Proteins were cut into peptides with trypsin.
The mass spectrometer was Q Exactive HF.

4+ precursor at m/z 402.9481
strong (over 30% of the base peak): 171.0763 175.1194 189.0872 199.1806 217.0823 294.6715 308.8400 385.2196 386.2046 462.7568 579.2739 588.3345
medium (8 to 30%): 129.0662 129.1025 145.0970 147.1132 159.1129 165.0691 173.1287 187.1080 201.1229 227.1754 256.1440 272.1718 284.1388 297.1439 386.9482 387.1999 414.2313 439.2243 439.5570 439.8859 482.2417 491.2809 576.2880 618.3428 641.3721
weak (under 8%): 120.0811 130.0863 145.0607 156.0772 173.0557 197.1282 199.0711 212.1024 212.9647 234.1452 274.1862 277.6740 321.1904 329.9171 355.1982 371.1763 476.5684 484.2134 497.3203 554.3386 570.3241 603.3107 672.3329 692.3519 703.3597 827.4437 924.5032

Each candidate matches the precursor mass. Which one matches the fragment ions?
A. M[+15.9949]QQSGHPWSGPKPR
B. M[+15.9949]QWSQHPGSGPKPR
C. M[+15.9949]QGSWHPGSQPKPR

Answer: A, M[+15.9949]QQSGHPWSGPKPR.

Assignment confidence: 0.99
Identified fragments:
y1+: 175.12
b2-CH4SO+: 212.10
y2+: 272.17
y5++: 277.67
y8+++: 308.84
y6++: 321.19
p-CH4SO++++: 386.95
p-CH4SO++++ iso1: 387.20
y7++: 414.23
y8++: 462.76
b5-CH4SO+: 484.21
y4+: 497.32
y5+: 554.34
y11++: 603.31
y6+: 641.37
y7+: 827.44
y8+: 924.50